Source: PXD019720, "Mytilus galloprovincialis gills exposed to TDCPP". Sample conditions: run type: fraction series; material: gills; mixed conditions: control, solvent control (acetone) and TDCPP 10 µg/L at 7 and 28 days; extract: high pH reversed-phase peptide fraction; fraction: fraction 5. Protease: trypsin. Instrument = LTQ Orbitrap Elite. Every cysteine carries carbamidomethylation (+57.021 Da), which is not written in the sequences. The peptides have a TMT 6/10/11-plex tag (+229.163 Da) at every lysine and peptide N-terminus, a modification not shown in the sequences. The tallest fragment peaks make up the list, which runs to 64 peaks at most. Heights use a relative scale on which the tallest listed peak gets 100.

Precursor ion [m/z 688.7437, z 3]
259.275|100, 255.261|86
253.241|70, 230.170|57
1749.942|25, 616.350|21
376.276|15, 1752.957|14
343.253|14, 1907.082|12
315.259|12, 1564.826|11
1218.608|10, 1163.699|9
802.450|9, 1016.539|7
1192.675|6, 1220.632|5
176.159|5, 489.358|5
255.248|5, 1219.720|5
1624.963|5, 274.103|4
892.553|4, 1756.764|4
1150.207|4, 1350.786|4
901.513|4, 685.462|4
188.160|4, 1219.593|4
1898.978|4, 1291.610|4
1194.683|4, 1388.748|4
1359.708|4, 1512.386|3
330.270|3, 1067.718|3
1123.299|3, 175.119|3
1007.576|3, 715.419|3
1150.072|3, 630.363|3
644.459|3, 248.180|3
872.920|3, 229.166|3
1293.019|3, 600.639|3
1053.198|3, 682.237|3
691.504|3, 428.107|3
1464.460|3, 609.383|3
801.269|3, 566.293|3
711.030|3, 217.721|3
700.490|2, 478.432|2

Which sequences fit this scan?
ITGDVSVDSDKLK
Estimated confidence: near certain

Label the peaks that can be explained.
y1: 376.276
y2: 489.358
y6: 1163.699
b1: 343.253
b4: 616.350
b5: 715.419
b6: 802.450
b7: 901.513
b8: 1016.539
b10: 1218.608
a1: 315.259
cleaved tag: 230.170

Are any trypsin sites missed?
1 missed: after K11.

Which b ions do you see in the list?
b1, b4, b5, b6, b7, b8 and b10.

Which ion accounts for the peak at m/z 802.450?
Peak m/z 802.450 -> b6: the first 6 residues (ITGDVS), charge 1+.

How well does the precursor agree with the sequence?
The calculated m/z is 688.7434, so the error is +0.5 ppm.